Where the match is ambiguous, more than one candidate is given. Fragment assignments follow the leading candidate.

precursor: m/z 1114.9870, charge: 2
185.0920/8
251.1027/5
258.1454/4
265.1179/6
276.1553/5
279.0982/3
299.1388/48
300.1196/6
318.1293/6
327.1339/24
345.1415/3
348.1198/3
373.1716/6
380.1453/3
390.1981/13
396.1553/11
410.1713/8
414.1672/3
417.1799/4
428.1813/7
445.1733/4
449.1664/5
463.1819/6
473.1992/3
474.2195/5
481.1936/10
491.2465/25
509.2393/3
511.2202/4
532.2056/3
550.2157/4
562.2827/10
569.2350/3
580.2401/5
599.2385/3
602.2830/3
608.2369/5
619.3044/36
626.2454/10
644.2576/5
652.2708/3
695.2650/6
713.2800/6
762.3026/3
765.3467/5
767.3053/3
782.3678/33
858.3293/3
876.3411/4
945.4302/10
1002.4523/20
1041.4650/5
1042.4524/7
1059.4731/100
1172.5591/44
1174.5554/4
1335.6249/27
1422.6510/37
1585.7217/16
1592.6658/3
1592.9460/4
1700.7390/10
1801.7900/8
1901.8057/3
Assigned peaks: 276.1553 y_2 +EK, 390.1981 y_3 +N, 491.2465 y_4 +T, 562.2827 y_5 +A, 619.3044 y_6 +G, 782.3678 y_7 +Y, 945.4302 y_8 +Y, 1002.4523 y_9 +G, 1059.4731 y_10 +G, 1172.5591 y_11 +I, 1335.6249 y_12 +Y, 1422.6510 y_13 +S, 1585.7217 y_14 +Y, 1700.7390 y_15 +D, 1801.7900 y_16 +T, 327.1339 b_2 +YY, 428.1813 b_3 +T, 644.2576 b_5 +TD, 258.1454 y_2-H2O, 373.1716 y_3-NH3, 474.2195 y_4-NH3, 602.2830 y_6-NH3, 765.3467 y_7-NH3, 1041.4650 y_10-H2O, 1042.4524 y_10-NH3, 410.1713 b_3-H2O, 511.2202 b_4-H2O, 626.2454 b_5-H2O, 876.3411 b_7-H2O, 1592.6658 b_13-H2O, 299.1388 a_2, 251.1027 internal YS, 265.1179 internal YT, 279.0982 internal DY, 300.1196 internal TTD-H2O, 318.1293 internal TTD, 345.1415 internal TNE, 380.1453 internal TDY, 396.1553 internal YSY-H2O, 414.1672 internal YSY, 481.1936 internal YTTD
Best match: YYTTDYSYIGGYYGATNEK
ID confidence: 0.99
Modifications: none; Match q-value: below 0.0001; Neutral mass: 2227.959 Da; Stretches of unproven order: E18-K19

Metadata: Species sampled: Schistosoma mansoni. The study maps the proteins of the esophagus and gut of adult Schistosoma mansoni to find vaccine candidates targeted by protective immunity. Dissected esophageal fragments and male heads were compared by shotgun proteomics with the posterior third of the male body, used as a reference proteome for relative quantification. Experimental condition: material: esophageal fragment; time: adult, 45 days after mouse infection. Digestion was done with trypsin.